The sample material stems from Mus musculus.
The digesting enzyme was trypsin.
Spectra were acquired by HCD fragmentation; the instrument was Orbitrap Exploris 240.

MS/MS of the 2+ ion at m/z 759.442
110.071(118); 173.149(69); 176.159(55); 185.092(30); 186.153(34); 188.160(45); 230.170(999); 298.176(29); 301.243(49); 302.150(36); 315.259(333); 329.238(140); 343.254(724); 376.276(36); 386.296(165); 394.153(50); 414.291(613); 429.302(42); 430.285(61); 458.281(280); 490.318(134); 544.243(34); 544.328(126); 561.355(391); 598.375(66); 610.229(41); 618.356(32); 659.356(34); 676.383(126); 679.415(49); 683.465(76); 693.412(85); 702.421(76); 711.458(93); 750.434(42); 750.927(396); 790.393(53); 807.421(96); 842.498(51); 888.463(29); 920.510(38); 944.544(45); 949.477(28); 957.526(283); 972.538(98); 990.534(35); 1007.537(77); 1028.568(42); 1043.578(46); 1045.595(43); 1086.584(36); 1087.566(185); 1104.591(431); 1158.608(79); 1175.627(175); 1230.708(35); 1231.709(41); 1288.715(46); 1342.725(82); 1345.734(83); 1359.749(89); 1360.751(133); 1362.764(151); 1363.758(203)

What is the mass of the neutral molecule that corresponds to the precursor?
1516.869 Da, calculated as (m/z − 1.00728) × 2.

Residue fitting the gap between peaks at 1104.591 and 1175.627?
Gap 71.036: alanine (A), residue mass 71.037.

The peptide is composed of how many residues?
Number of residues: 10.

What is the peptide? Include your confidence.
{"(+229.16)-LAPSLMDAK(+229.16)N": "99%"}

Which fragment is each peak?
y2 490.318; y3 561.355; y4 676.383; y5 807.421; y6 920.510; y7 1007.537; y8 1104.591; y9 1175.627; b1 343.254; b2 414.291; b4 598.375; b5 711.458; b6 842.498; b7 957.526; b8 1028.568; b9++ 693.412; y3-NH3 544.328; y4-NH3 659.356; y5-NH3 790.393; y8-H2O 1086.584; y8-NH3 1087.566; y9-NH3 1158.608; a1 315.259; a2 386.296; a5 683.465; precursor-H2O++ 750.434; precursor-NH3++ 750.927; PS internal 185.092; PSL internal 298.176; AK(+229.16) internal 429.302; PSLMD internal 544.243; whole tag 230.170

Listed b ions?
b1, b2, b4, b5, b6, b7, b8 and b9.